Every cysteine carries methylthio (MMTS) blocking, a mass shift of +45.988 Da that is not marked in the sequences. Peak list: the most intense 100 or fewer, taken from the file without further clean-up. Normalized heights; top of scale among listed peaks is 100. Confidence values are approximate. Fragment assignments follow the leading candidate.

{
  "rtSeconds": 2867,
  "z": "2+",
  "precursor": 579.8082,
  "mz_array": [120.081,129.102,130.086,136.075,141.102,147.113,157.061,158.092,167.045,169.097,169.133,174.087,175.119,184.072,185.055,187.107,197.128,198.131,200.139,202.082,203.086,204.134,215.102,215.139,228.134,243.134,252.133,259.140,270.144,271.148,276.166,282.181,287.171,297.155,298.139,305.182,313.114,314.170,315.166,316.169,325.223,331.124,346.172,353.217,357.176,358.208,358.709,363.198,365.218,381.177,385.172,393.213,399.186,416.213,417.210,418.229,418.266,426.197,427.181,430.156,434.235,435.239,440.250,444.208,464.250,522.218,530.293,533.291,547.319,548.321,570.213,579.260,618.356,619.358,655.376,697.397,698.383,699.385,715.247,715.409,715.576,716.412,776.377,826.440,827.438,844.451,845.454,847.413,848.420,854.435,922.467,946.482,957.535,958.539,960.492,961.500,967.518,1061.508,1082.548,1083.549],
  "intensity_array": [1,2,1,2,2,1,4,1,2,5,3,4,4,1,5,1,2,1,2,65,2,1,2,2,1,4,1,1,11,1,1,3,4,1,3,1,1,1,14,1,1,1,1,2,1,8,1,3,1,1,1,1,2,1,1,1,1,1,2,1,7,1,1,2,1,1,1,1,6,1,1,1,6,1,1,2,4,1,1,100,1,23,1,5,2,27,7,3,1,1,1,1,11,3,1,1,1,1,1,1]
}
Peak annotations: 175.119 [y1 +R], 276.166 [y2 +T], 363.198 [y3 +S], 434.235 [y4 +A], 547.319 [y5 +L], 618.356 [y6 +A], 715.409 [y7 +P], 358.208 [y7²⁺], 844.451 [y8 +E], 957.535 [y9 +I], 202.082 [b2 +SN], 315.166 [b3 +I], 444.208 [b4 +E], 158.092 [y1-NH3], 259.140 [y2-NH3], 346.172 [y3-NH3], 417.210 [y4-NH3], 530.293 [y5-NH3], 697.397 [y7-H2O], 698.383 [y7-NH3], 826.440 [y8-H2O], 184.072 [b2-H2O], 185.055 [b2-NH3], 297.155 [b3-H2O], 298.139 [b3-NH3], 426.197 [b4-H2O], 427.181 [b4-NH3], 174.087 [a2], 287.171 [a3], 416.213 [a4], 141.102 [int PA-CO], 169.097 [int PA], 200.139 [int NI-CO], 215.139 [int IE-CO], 228.134 [int NI], 243.134 [int IE], 282.181 [int PAL], 353.217 [int PALA], 357.176 [int NIE], 440.250 [int PALAS], 203.086 [b2 isotope], 316.169 [b3 isotope], 358.709 [y7²⁺ isotope], 435.239 [y4 isotope], 548.321 [y5 isotope], 619.358 [y6 isotope], 699.385 [y7-NH3 isotope], 716.412 [y7 isotope], 827.438 [y8-H2O isotope], 845.454 [y8 isotope], 958.539 [y9 isotope]
Putative peptide: SNIEPALASTR
Confidence: near certain, 99%
Alternatives: none in contention
Modifications: none | Formula: C48H83N15O18 | Backbone bonds with an ion: 9 of 10 | Observed mass: 1157.602 Da | Termini: one end was not made by the enzyme | Stretches of unproven order: S1-N2

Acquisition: Species sampled: Marchantia polymorpha. The peptides result from digestion with trypsin. Spectra were recorded on Orbitrap Exploris 480 using HCD fragmentation.